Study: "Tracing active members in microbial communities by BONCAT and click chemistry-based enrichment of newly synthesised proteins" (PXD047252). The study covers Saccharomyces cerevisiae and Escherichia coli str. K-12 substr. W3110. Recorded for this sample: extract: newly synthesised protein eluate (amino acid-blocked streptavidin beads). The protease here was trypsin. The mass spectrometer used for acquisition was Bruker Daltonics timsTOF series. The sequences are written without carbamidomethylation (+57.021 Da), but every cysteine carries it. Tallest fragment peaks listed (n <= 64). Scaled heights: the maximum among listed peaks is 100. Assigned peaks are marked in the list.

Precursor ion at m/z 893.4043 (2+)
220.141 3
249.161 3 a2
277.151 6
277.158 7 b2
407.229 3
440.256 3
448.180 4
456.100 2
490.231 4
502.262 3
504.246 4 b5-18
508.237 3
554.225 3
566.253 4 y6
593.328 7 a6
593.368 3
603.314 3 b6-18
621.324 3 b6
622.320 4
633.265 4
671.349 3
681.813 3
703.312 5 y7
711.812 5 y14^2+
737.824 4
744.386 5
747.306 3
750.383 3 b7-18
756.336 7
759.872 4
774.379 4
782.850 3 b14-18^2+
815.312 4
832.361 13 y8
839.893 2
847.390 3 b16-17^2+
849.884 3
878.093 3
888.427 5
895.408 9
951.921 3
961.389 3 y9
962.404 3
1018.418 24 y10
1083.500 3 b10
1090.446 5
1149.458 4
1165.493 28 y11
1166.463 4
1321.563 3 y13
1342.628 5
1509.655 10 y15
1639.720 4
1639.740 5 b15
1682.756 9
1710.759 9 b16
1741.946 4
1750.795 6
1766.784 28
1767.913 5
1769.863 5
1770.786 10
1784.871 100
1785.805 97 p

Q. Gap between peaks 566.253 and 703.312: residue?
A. Gap: 137.059 | Match: histidine (H) | Residue mass: 137.059

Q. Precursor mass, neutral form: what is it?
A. That works out to 1784.794 Da: (m/z − 1.00728) × 2.

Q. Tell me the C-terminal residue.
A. G (glycine).

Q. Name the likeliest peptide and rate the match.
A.
#1 YLSTGVFGEEHFSQGAG: almost certain

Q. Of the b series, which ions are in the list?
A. b2, b6, b10, b15 and b16.

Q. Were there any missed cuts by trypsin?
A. Missed sites: 0.

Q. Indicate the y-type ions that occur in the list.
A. y6, y7, y8, y9, y10, y11, y13, y14 and y15.